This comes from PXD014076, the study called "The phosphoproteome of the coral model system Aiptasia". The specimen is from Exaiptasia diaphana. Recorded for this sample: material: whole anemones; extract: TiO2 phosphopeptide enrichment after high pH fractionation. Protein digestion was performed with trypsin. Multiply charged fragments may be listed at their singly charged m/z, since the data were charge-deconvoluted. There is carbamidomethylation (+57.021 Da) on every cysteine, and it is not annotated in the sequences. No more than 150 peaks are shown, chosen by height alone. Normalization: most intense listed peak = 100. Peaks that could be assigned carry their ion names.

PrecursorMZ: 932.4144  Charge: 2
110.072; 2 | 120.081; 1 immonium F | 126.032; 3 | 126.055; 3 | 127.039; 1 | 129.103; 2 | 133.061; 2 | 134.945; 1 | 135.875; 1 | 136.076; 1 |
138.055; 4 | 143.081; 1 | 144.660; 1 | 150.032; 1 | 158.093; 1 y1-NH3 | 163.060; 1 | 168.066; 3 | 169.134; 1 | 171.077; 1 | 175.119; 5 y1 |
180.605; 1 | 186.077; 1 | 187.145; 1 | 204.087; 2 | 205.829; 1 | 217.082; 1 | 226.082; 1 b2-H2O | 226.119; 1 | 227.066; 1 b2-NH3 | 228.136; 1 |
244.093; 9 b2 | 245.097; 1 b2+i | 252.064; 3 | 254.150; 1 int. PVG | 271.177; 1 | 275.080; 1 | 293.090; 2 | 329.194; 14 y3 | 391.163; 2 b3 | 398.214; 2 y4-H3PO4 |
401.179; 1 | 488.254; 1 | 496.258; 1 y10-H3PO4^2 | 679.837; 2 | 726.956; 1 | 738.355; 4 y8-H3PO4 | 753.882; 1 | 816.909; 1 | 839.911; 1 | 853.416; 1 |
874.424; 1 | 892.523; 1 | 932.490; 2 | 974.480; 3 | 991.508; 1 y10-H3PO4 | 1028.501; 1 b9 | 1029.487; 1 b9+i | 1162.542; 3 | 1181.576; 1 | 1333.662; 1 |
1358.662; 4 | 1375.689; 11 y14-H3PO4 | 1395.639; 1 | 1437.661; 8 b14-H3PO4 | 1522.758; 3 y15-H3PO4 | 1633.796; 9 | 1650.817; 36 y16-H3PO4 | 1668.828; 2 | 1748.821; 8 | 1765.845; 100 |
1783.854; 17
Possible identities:
1. DQFPVGMPRPGGES(ph)PGR (99%)
Precursor mass error: +0.4 ppm
Intensity explained: 34%
Backbone bonds with an ion: 5 of 16
Protein: Pre-mRNA polyadenylation factor Fip1 domain-containing protein (A0A913XJD3)
Residues: 468-484
Taxon: Exaiptasia diaphana
Observed mass: 1862.814 Da